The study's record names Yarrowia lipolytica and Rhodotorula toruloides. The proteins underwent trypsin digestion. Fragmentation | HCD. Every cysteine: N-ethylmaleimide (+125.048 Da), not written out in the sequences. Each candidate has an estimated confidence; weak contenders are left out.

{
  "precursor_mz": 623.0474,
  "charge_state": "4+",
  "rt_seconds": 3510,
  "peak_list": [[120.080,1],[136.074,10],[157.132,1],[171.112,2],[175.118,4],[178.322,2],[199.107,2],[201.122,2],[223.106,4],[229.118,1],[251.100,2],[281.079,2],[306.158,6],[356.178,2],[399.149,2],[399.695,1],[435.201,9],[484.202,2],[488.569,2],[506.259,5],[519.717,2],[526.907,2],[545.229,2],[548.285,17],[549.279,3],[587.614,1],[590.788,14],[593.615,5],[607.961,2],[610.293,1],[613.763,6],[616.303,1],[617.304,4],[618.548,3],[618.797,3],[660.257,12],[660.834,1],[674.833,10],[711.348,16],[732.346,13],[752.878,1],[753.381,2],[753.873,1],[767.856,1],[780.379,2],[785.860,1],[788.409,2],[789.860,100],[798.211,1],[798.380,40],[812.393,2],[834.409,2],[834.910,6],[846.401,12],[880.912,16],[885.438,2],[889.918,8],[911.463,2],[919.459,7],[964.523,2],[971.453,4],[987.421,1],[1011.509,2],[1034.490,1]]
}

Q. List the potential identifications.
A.
#1 TGRDDDPVRPAPADDISYLEMR - confident

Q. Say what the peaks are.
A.
789.86 b15++
798.38 y6
548.29 y4
711.35 y5
880.91 b17-H2O++
590.79 b11++
732.35 b14++
660.26 b6
846.40 b16++
136.07 Y immonium
674.83 b13++
435.20 y3
889.92 b17++
306.16 y2
593.62 b17+++
175.12 y1
971.45 b18++
223.11 SY-CO internal
618.80 precursor-NH3++++
618.55 precursor-H2O++++
356.18 y5++
526.91 b15+++
545.23 b5
201.12 IS internal
399.15 PADD internal
488.57 b14+++
251.10 SY internal
911.46 y7
229.12 DI internal
399.70 y6++